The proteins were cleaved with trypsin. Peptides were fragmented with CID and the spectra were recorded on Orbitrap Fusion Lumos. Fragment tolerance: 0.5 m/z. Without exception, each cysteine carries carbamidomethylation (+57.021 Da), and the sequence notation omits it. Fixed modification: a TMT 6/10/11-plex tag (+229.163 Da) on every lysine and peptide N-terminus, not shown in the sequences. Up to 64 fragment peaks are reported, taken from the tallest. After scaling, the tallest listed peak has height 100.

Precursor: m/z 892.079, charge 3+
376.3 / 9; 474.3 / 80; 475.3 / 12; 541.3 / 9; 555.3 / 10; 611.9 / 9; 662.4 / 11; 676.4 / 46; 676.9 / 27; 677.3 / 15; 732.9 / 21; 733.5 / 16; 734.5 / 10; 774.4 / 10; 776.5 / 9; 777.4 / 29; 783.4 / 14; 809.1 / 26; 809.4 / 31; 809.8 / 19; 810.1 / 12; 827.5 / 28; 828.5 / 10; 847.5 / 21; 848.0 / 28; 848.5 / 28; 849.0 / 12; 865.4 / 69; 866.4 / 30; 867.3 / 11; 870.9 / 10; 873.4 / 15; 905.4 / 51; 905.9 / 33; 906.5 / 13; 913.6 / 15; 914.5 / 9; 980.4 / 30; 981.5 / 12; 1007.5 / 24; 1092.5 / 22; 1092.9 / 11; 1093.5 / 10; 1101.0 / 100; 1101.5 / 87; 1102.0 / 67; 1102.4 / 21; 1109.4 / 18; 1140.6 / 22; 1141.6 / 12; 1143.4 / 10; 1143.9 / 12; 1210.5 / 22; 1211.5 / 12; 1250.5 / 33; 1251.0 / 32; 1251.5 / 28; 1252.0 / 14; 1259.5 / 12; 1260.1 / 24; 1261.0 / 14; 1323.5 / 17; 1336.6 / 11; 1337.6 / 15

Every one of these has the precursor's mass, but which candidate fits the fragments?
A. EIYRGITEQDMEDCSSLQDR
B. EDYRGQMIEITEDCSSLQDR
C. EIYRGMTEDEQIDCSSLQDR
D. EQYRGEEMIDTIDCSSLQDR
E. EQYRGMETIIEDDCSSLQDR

EDYRGQMIEITEDCSSLQDR, labeled B. b and y ions with a match: 11 for A, 17 for B, 12 for C, 8 for D and 8 for E.

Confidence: 0.99
Annotation:
y7: 865.4
y8: 980.4
y9: 1109.4
y10: 1210.5
y11: 1323.5
y11 2+: 662.4
y18 2+: 1101.0
b2: 474.3
b8 2+: 611.9
b9 2+: 676.4
b10 2+: 732.9
b12 2+: 848.0
b13 2+: 905.4
b19 2+: 1250.5
b7 2+ or y9 2+: 555.3
b11-H2O 2+ or y13-H2O 2+: 774.4
y13 2+ or b11 2+: 783.4
b2 isotope: 475.3
y7 isotope: 866.4
y8 isotope: 981.5
y10 isotope: 1211.5